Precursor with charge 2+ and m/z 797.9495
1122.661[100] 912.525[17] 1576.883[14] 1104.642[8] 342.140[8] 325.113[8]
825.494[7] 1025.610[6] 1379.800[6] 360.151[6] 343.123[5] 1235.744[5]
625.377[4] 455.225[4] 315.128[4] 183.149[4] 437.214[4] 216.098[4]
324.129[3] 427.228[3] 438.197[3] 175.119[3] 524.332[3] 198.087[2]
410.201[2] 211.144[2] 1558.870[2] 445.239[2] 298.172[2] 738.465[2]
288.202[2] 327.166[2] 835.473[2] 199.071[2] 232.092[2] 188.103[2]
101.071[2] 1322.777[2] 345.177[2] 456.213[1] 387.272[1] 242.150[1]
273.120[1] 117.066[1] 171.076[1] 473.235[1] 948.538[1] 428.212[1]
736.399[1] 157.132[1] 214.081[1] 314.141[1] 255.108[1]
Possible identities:
  QSGSLPLSSLTHVLR (99%)
Chemical formula: C69H119N21O22
Mass error: +0.4 ppm
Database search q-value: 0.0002
Fragment annotation: 1122.66 [y10] | 912.53 [y8] | 1104.64 [y10-H2O] | 342.14 [b4-H2O] | 825.49 [y7] | 1025.61 [y9] | 1379.80 [y13] | 360.15 [b4] | 343.12 [b4-NH3] | 1235.74 [y11] | 625.38 [y5] | 455.23 [b5-H2O] | 183.15 [LP-CO internal] | 216.10 [b2] | 175.12 [y1] | 524.33 [y4] | 198.09 [b2-H2O] | 211.14 [LP internal] | 445.24 [a5] | 738.47 [y6] | 288.20 [y2] | 199.07 [b2-NH3] | 232.09 [SGS internal] | 188.10 [a2] | 101.07 [a1] | 1322.78 [y12] | 345.18 [SGSL internal] | 456.21 [b5-NH3] | 387.27 [y3] | 273.12 [b3] | 473.24 [b5] | 214.08 [SGS-H2O internal] | 255.11 [b3-H2O]

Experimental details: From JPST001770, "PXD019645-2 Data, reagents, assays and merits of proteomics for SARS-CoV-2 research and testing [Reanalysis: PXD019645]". Digestion: trypsin. The data come from Orbitrap Fusion Lumos.